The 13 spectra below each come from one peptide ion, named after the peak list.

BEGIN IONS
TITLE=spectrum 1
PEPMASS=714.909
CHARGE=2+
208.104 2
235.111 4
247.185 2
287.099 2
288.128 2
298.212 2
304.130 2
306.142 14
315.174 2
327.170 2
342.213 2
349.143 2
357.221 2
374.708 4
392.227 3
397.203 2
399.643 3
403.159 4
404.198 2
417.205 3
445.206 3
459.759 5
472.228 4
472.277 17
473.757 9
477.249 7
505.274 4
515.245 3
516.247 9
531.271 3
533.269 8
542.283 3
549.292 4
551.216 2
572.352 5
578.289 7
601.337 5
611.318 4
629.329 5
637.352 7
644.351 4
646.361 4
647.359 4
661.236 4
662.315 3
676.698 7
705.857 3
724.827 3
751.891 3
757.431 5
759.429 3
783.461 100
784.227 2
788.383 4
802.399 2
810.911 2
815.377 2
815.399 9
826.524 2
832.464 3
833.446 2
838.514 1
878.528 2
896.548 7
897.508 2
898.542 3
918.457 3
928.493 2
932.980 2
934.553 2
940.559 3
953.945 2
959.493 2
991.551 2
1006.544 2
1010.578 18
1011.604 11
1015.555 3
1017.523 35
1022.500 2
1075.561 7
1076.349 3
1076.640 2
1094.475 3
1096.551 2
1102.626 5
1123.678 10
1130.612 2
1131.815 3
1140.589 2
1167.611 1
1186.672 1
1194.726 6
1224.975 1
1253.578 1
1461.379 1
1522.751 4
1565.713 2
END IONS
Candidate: AKVIEELLQTER
Estimated probability: 90%
Annotated peaks: b(7)^2 392.227, y(4)-NH3 516.247, y(4) 533.269, y(5)-NH3 629.329, y(5) 646.361, y(6) 759.429, b(7) 783.461, b(8)-H2O 878.528, b(8) 896.548, y(8) 1017.523, y(9) 1130.612

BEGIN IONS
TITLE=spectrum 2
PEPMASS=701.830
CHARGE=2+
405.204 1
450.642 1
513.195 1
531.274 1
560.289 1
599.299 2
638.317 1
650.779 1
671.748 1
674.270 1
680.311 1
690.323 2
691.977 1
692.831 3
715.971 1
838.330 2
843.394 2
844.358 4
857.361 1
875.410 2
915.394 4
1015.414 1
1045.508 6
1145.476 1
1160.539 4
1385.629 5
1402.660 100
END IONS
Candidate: ELDIAGDEDNRR
Estimated probability: 90%
Annotated peaks: y(4) 560.289, b(6) 599.299, parent-H2O^2 692.831, y(7)-NH3 844.358, y(8)-NH3 915.394, y(9) 1045.508, y(10) 1160.539, parent 1402.660

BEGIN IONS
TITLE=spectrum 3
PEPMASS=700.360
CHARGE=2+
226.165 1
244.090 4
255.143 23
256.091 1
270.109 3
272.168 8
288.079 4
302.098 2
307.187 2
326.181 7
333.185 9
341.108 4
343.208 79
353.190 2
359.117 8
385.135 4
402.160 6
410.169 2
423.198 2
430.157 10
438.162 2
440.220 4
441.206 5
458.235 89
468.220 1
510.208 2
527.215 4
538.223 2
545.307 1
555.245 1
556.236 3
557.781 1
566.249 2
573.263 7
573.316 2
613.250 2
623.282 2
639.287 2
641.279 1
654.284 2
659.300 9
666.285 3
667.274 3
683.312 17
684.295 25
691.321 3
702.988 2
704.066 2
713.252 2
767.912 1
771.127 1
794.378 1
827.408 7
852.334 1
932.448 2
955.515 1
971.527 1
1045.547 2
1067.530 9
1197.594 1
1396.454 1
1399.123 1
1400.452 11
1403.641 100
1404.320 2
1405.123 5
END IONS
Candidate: VSVMRPQPGDTGR
Estimated probability: 90%
Annotated peaks: y(3) 333.185, y(10)^2 557.781, b(5) 573.316, y(8) 827.408, b(10) 1067.530

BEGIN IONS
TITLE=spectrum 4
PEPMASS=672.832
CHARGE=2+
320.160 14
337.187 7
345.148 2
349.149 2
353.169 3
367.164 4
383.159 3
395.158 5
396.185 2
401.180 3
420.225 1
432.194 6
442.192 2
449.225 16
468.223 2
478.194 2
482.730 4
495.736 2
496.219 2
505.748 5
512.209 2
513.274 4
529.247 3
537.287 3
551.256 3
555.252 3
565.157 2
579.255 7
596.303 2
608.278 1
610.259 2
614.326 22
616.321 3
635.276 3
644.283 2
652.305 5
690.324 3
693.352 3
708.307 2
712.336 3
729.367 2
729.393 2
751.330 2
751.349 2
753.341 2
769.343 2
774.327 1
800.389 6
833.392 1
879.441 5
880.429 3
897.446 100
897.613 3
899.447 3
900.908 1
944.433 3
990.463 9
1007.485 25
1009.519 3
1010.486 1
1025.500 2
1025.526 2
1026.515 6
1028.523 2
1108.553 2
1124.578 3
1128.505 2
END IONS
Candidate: GYVQPADTGHTAK
Estimated probability: 99%
Annotated peaks: b(3) 320.160, internal PADTG 442.192, y(9)^2 449.225, y(5) 513.274, b(11)-H2O^2 555.252, internal PADTGH 579.255, y(6) 614.326, y(8) 800.389, y(9)-H2O 879.441, y(9) 897.446, y(10)-H2O 1007.485, y(10) 1025.500, y(11) 1124.578

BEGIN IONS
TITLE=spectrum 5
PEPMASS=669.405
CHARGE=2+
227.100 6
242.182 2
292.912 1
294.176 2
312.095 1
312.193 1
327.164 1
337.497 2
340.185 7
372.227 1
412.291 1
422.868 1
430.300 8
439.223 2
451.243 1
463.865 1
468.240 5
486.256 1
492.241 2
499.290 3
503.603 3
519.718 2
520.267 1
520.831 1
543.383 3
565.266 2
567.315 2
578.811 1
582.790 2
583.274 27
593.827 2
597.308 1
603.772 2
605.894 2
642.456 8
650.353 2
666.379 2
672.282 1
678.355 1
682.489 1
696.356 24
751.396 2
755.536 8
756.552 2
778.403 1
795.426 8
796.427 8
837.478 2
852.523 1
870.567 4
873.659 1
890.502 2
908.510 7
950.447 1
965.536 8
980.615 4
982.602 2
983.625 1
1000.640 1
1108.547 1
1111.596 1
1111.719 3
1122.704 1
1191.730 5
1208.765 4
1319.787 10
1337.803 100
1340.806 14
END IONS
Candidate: NLEPIEVAVLLK
Estimated probability: 90%
Annotated peaks: y(5) 543.383, b(5) 567.315, y(6) 642.456, b(6)-H2O 678.355, b(6) 696.356, b(7)-NH3 778.403, b(7) 795.426, b(9) 965.536, parent 1337.803

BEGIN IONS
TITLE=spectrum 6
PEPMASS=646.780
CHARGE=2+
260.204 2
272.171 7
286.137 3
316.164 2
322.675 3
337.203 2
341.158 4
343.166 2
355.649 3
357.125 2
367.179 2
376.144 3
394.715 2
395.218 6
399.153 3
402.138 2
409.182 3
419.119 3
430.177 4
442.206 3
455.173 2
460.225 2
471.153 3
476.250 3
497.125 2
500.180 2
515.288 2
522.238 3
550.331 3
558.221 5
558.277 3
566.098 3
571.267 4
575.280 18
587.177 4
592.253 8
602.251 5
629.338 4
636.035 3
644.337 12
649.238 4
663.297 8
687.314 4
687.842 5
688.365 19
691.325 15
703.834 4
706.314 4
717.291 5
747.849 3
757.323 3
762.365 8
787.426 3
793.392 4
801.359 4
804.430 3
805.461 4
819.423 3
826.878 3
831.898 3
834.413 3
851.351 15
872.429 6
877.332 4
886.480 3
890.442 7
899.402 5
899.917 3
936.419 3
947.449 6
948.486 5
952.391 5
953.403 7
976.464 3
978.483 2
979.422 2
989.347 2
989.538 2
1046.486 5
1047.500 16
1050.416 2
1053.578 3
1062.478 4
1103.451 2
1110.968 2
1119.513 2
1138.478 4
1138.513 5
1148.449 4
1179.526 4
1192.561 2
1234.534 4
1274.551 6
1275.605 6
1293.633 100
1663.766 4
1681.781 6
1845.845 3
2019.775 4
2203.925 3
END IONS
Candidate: GPWTC(cam)VGDMNR
Estimated probability: 90%
Annotated peaks: b(3) 341.158, b(4) 442.206, y(5) 592.253, b(5) 602.251, y(6) 691.325, y(7) 851.351, y(8) 952.391, y(9) 1138.478

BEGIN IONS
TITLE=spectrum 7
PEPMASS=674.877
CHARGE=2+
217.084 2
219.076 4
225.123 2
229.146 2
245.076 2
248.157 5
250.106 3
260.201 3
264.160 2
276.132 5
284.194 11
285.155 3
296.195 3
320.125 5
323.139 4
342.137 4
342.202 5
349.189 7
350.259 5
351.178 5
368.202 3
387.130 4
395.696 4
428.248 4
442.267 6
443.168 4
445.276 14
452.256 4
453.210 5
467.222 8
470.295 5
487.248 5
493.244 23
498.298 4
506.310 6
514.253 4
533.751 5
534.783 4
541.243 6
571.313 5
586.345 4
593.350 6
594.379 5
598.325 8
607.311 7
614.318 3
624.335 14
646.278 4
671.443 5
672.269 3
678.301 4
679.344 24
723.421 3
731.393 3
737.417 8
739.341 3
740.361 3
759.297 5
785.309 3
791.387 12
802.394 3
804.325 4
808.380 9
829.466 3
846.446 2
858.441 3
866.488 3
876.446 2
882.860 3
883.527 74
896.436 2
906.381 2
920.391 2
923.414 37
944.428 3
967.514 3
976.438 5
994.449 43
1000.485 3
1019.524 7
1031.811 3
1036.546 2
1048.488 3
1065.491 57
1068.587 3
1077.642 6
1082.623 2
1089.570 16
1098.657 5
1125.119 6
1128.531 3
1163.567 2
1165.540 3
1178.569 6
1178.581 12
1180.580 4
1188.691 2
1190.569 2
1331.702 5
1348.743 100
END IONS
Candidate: YSSKPDILNAIK
Estimated probability: 99%
Annotated peaks: y(2) 260.201, b(3)-H2O 320.125, internal DIL 342.202, y(4)-NH3 428.248, y(8)^2 442.267, y(4) 445.276, y(9)^2 506.310, y(11)^2 593.350, internal PDILNA 624.335, y(6) 671.443, b(6) 678.301, b(7) 791.387, y(8)-NH3 866.488, y(8) 883.527, b(10) 1089.570, y(10) 1098.657, parent 1348.743

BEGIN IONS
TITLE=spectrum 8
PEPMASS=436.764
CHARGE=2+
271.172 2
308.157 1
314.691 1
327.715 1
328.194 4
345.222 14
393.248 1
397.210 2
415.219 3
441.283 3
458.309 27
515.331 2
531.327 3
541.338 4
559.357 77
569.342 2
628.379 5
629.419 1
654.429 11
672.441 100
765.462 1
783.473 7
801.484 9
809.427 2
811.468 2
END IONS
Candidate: AELTLGLR
Estimated probability: 99%
Annotated peaks: y(6)-H2O^2 327.715, y(3)-NH3 328.194, y(3) 345.222, b(4)-H2O 397.210, b(4) 415.219, y(4)-NH3 441.283, y(4) 458.309, y(5) 559.357, y(6)-H2O 654.429, y(6) 672.441, y(7)-H2O 783.473, y(7) 801.484

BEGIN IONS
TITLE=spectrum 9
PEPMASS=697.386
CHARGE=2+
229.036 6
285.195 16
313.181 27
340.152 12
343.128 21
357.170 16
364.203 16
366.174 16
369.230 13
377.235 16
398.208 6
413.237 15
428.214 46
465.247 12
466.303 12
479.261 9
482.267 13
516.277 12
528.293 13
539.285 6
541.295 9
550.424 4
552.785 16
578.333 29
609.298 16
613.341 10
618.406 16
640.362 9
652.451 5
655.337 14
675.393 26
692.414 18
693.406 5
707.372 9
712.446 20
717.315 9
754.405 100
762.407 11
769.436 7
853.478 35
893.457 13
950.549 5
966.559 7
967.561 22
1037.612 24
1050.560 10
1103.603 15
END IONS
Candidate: LDQALVVEHIEK
Estimated probability: 90%
Annotated peaks: b(3)-NH3 340.152, b(3) 357.170, internal VEH 366.174, b(4) 428.214, internal VEHI 479.261, b(5) 541.295, b(6) 640.362, y(5) 655.337, y(6) 754.405, y(7) 853.478, y(8) 966.559

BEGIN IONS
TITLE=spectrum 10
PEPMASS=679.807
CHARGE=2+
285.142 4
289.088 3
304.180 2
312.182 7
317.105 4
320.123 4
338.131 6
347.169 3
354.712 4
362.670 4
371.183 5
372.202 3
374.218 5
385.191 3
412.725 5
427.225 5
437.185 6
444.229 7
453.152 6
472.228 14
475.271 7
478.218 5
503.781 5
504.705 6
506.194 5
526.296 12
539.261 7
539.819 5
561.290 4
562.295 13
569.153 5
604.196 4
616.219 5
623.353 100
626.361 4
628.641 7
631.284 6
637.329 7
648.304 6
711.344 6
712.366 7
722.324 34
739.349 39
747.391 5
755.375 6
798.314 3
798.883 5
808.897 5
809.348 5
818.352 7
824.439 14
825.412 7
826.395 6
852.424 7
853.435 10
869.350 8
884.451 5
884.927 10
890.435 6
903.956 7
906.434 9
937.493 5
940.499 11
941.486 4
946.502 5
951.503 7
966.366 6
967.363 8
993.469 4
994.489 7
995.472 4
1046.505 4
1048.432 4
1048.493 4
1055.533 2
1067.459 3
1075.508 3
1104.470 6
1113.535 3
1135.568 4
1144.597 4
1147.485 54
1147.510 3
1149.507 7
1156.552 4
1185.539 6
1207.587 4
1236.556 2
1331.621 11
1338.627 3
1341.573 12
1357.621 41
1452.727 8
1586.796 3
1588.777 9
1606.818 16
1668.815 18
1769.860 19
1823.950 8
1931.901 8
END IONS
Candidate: DSYSAIC(cam)STAQR
Estimated probability: 90%
Annotated peaks: a(3) 338.131, y(3) 374.218, y(4) 475.271, b(5)-H2O 506.194, y(5) 562.295, y(6) 722.324, y(8) 906.434, y(9) 993.469, y(10) 1156.552

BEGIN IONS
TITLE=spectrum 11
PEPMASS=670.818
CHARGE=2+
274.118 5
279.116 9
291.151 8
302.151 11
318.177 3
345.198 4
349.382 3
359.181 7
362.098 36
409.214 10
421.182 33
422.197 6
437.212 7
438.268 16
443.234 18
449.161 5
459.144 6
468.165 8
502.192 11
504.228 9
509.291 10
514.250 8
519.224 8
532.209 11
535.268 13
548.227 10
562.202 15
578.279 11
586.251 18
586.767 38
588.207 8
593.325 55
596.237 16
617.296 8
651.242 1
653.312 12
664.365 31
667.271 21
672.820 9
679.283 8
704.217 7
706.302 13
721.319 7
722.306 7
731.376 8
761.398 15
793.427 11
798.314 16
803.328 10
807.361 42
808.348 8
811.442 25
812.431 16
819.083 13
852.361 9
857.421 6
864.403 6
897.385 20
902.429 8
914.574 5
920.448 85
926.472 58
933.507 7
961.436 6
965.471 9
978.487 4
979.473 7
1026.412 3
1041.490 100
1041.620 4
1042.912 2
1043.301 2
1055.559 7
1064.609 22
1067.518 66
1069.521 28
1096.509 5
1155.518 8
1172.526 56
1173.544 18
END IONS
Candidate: SWFLTEWSER
Estimated probability: 90%
Annotated peaks: b(2) 274.118, b(3) 421.182, b(5)-H2O 617.296, y(5) 706.302, y(6) 807.361, y(7)-H2O 902.429, y(7) 920.448, y(8) 1067.518

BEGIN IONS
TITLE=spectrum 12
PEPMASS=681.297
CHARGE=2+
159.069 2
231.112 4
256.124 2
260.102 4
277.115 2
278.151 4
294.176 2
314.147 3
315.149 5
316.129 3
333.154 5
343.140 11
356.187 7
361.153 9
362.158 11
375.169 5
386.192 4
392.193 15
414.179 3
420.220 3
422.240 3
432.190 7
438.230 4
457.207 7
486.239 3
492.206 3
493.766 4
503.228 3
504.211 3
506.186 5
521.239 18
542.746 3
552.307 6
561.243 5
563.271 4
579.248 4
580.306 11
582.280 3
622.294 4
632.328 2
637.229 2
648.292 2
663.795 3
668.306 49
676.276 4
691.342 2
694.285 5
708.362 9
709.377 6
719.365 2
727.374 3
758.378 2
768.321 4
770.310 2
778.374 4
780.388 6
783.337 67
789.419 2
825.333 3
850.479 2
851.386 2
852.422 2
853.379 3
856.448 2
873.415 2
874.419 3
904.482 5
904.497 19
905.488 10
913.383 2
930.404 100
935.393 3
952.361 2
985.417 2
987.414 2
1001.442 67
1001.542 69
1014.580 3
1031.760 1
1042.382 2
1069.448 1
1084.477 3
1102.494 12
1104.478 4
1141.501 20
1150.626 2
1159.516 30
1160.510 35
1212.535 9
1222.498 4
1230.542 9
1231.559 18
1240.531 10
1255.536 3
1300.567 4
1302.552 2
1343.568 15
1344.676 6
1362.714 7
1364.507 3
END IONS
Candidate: MAGTAFDFENMK
Estimated probability: 99%
Annotated peaks: b(3) 260.102, internal FE 277.115, y(2) 278.151, b(4)-H2O 343.140, b(4) 361.153, y(3)-NH3 375.169, y(3) 392.193, b(5)-H2O 414.179, b(5) 432.190, y(4)-H2O 503.228, y(4)-NH3 504.211, internal DFEN 506.186, y(4) 521.239, y(9)-H2O^2 542.746, b(6)-H2O 561.243, b(6) 579.248, y(5) 668.306, b(7)-H2O 676.276, b(7) 694.285, y(6) 783.337, y(7)-NH3 913.383, y(7) 930.404, y(8) 1001.442, y(9)-H2O 1084.477, y(9) 1102.494, y(10)-H2O 1141.501, y(10) 1159.516, y(10) 13C 1160.510, y(11)-H2O 1212.535, y(11) 1230.542

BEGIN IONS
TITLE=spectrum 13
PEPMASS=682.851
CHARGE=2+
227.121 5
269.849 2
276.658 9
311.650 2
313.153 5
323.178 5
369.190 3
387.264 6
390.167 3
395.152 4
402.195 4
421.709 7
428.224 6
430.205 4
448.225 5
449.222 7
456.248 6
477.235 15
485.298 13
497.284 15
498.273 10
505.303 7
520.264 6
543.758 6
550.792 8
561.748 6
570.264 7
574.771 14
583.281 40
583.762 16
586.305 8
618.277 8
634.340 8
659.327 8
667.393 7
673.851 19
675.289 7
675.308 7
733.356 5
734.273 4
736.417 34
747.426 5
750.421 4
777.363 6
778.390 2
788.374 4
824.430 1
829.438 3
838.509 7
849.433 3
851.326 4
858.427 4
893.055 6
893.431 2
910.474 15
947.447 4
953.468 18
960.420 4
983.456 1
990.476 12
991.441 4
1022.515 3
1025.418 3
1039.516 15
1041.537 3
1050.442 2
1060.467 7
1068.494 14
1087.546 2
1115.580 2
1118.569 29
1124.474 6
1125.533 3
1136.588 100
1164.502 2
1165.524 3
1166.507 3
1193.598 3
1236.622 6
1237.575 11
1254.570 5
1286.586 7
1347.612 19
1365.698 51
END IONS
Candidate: EVPEYLHHVNK
Estimated probability: 99%
Annotated peaks: internal PEY 390.167, y(4) 497.284, y(8)^2 520.264, b(5) 618.277, y(5) 634.340, parent-H2O^2 673.851, y(6) 747.426, internal PEYLHH 777.363, y(7) 910.474, y(8)-NH3 1022.515, y(8) 1039.516, y(9)-H2O 1118.569, y(9) 1136.588

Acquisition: Species of origin: Homo sapiens. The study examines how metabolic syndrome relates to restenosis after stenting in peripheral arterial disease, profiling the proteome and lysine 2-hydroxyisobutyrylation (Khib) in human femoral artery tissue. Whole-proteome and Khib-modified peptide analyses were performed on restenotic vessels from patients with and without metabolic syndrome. Proteins were subjected to digestion with trypsin. Mass spectrometer: timsTOF Pro. Charge deconvolution was applied to those fragments whose charge was readable.